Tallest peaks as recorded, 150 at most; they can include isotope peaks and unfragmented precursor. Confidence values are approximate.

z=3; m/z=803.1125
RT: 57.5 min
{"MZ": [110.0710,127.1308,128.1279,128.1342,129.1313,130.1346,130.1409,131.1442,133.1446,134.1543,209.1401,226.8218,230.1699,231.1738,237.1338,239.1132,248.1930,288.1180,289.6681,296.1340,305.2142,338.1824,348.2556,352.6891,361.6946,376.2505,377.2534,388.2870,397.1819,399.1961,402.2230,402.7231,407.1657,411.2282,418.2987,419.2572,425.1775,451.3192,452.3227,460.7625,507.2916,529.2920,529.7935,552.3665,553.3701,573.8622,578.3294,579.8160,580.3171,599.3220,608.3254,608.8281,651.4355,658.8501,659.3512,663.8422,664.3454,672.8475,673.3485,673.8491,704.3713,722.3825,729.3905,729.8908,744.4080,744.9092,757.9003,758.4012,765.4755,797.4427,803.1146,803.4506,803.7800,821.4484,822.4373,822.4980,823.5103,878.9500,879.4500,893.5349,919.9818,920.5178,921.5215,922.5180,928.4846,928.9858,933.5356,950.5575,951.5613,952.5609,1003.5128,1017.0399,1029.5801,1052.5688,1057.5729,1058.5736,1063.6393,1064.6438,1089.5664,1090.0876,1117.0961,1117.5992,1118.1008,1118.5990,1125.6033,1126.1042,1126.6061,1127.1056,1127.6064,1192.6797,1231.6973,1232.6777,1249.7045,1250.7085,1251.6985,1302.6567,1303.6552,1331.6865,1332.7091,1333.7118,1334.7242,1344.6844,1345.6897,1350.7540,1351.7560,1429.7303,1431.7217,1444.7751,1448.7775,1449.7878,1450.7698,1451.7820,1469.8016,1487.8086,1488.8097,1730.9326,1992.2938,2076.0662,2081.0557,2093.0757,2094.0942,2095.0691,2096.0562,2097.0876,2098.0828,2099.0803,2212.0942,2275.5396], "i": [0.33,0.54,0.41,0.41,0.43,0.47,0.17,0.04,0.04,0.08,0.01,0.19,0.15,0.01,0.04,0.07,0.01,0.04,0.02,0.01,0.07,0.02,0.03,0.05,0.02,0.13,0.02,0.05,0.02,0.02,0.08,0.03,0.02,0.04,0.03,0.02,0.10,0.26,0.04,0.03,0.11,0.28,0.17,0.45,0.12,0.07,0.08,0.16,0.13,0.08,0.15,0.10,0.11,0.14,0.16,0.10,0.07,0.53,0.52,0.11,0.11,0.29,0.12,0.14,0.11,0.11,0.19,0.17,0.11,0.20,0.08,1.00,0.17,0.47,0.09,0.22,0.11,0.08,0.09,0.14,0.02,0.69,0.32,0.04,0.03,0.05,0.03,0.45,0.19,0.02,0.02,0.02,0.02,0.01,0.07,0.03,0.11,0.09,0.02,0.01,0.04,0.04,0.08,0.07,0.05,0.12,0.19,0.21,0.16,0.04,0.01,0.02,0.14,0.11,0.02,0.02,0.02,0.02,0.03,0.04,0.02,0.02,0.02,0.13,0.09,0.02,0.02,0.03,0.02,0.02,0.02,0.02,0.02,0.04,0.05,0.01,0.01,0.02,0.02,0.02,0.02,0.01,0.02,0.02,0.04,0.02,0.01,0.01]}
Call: (tmtpro)-AMAGSVVHTGEIGAGNVTK(tmtpro)
Probability correct: 0.99
Not ruled out: none close
Mods: a TMTpro tag on the N-terminus and a TMTpro tag on K19
Elemental formula: C91[13C]14H177N25[15N]4O32S
Monoisotopic mass: 2406.3186 Da
Error: -1.2 ppm
Bond coverage: 17 of 18
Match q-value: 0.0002
Precursor neutral mass: 2406.316 Da
Order not fixed by the main ion series: G4-S5
Interpreted peaks:
- Imm-H, 110.0710
- reporter, 127.1308
- reporter, 128.1279
- reporter, 128.1342
- reporter, 129.1313
- reporter, 130.1346
- reporter, 130.1409
- reporter, 131.1442
- reporter, 133.1446
- reporter, 134.1543
- internal VH-CO, 209.1401
- internal VH, 237.1338
- internal HT, 239.1132
- internal TGE, 288.1180
- internal HTG, 296.1340
- intact tag, 305.2142
- internal VHT, 338.1824
- a1, 348.2556
- b1, 376.2505
- b1 iso1, 377.2534
- internal HTGE, 425.1775
- y1, 451.3192
- y1 iso1, 452.3227
- b2, 507.2916
- b8++, 529.2920
- b8++ iso1, 529.7935
- y2, 552.3665
- y2 iso1, 553.3701
- b3, 578.3294
- b9++, 579.8160
- b9++ iso1, 580.3171
- b10-H2O++, 599.3220
- b10++, 608.3254
- b10++ iso1, 608.8281
- y3, 651.4355
- b11-H2O++, 663.8422
- b11-H2O++ iso1, 664.3454
- b11++, 672.8475
- b11++ iso1, 673.3485
- b11++ iso2, 673.8491
- b5-H2O, 704.3713
- b5, 722.3825
- b12++, 729.3905
- b12++ iso1, 729.8908
- y12++, 744.4080
- y12++ iso1, 744.9092
- b13++, 757.9003
- b13++ iso1, 758.4012
- y4, 765.4755
- p-NH3+++, 797.4427
- p+++, 803.1146
- b6, 821.4484
- y5, 822.4980
- b16++, 878.9500
- b16++ iso1, 879.4500
- y6, 893.5349
- b7, 920.5178
- b7 iso1, 921.5215
- b7 iso2, 922.5180
- b17++, 928.4846
- b17++ iso1, 928.9858
- y7-NH3, 933.5356
- y7, 950.5575
- y7 iso1, 951.5613
- y7 iso2, 952.5609
- a8, 1029.5801
- b8, 1057.5729
- b8 iso1, 1058.5736
- y8, 1063.6393
- y8 iso1, 1064.6438
- y9, 1192.6797
- y10-H2O, 1231.6973
- y10-NH3, 1232.6777
- y10, 1249.7045
- y10 iso1, 1250.7085
- b11, 1344.6844
- b11 iso1, 1345.6897
- y11, 1350.7540
- y11 iso1, 1351.7560
- y12-H2O, 1469.8016
- y12, 1487.8086
- y12 iso1, 1488.8097

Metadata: Proteolysis: trypsin. Mass spectrometer used: Orbitrap Fusion Lumos.